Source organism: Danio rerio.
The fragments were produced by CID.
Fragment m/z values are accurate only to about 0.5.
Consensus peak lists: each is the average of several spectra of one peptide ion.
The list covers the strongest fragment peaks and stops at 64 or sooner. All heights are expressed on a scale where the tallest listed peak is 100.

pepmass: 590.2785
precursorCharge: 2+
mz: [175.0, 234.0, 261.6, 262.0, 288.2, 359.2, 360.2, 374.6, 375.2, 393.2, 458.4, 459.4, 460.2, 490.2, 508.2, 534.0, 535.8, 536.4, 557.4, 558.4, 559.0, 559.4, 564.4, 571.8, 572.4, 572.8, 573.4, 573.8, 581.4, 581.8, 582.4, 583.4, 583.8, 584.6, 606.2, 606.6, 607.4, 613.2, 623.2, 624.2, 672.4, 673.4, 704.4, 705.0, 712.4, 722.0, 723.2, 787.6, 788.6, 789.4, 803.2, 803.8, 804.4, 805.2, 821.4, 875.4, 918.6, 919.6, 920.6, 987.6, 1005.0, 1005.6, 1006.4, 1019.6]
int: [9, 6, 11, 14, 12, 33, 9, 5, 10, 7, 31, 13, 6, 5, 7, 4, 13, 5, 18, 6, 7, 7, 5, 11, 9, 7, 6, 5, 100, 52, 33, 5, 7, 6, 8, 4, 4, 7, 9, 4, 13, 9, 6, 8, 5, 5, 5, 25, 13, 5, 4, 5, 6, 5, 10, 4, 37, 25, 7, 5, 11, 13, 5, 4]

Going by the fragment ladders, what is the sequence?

In neutral form, the 2+ precursor at m/z 590.2785 has a mass of 1178.542 Da.

y ions: C-terminus first, starting mass water plus a proton (19.018):
y1 175.0: +156.0 = R
y2 288.2: +113.2 = L/I
y3 359.2: +71.0 = A
y4 458.4: +99.2 = V
y5 557.4: +99.0 = V
y6 672.4: +115.0 = D
y7 787.6: +115.2 = D
y8 918.6: +131.0 = M
y9 1019.6: +101.0 = T
Whole peptide (MH+) minus the last y ion: 159.9 = possibly C + G

From the N-terminus, the b series, with one proton (1.007) as its origin:
b2 262.0: +261.0 = possibly F + N, or M(+15.99) + N
b3 393.2: +131.2 = M
b4 508.2: +115.0 = D
b5 623.2: +115.0 = D
b7 821.4: +198.2 = possibly P + T, or V + V
b9 1005.6: +184.2 = possibly A + L/I, or P + S
End of the b ladder to MH+ - H2O: 155.9 = R

These singly charged ions give only part of the sequence: <gap 159.9>TMDDVVALR. L = Leu or Ile.

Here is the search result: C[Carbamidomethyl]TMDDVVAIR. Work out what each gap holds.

C[Carbamidomethyl] accounts for the 159.9 gap (calc. 160.031).
Its calculated mass is 1178.542 Da, and the precursor gives 1178.542.

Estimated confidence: 0.99
Explained peaks: precursor-H2O++ = 581.4 | y8 = 918.6 | y3 = 359.2 | y4 = 458.4 | y8 13C = 919.6 | y7 = 787.6 | y5 = 557.4 | b2 = 262.0 | y7 13C = 788.6 | b9 = 1005.6 | y4 13C = 459.4 | y6 = 672.4 | y2 = 288.2 | b7 = 821.4 | b3-H2O = 375.2 | b5 = 623.2 | y1 = 175.0 | y3 13C = 360.2 | b4 = 508.2 | b3 = 393.2 | y5 13C = 558.4 | a2 = 234.0 | b9 13C = 1006.4 | b4-H2O = 490.2 | y9 = 1019.6 | b5 13C = 624.2 | b7-H2O = 803.2